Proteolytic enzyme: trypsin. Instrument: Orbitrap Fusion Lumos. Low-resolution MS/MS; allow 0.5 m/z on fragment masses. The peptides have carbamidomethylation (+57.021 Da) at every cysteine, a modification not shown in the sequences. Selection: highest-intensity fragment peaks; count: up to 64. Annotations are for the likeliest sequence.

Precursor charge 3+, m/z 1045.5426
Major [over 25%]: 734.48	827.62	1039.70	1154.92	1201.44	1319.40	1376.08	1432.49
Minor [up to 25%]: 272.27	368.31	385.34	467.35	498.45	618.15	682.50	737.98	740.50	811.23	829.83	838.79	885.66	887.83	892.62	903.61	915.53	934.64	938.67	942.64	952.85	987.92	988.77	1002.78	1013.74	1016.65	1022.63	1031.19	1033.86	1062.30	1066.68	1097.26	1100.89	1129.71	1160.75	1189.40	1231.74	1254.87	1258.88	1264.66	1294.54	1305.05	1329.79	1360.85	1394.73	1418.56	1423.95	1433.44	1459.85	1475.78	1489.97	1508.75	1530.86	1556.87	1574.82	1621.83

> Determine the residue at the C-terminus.
Arginine, symbol R.

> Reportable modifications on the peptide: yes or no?
No.

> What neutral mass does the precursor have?
With 1.00728 as the proton mass, (m/z − 1.00728) × 3 = 3133.606 Da.

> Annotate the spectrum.
* 272.27 = y2
* 368.31 = b3-NH3 or y3-NH3
* 385.34 = y3 or b3
* 498.45 = y4
* 618.15 = b11^2+
* 682.50 = b12^2+
* 734.48 = b6
* 740.50 = y6
* 827.62 = y7
* 838.79 = b15^2+
* 934.64 = b8
* 942.64 = y8
* 952.85 = b17^2+
* 1013.74 = y9
* 1039.70 = precursor-H2O^3+
* 1097.26 = b20^2+
* 1154.92 = b21^2+
* 1160.75 = y10
* 1201.44 = y22^2+
* 1231.74 = y11
* 1254.87 = b23^2+
* 1258.88 = y23^2+
* 1294.54 = y24^2+
* 1319.40 = b24^2+
* 1360.85 = y12
* 1376.08 = y25^2+ or b25^2+
* 1432.49 = b26^2+
* 1459.85 = y13
* 1530.86 = y14

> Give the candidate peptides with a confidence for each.
  LRDYADTVSGREQLAVEAFADSLELIPR - 0.99

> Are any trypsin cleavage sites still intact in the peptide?
2 missed: after R2 and R11.

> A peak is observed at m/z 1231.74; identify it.
m/z 1231.74, ion y11, the last 11 residues (AFADSLELIPR), charge 1+.

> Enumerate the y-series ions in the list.
y2, y4, y6, y7, y8, y9, y10, y11, y12, y13, y14, y22, y23 and y24.

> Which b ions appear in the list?
b6, b8, b11, b12, b15, b17, b20, b21, b23, b24 and b26.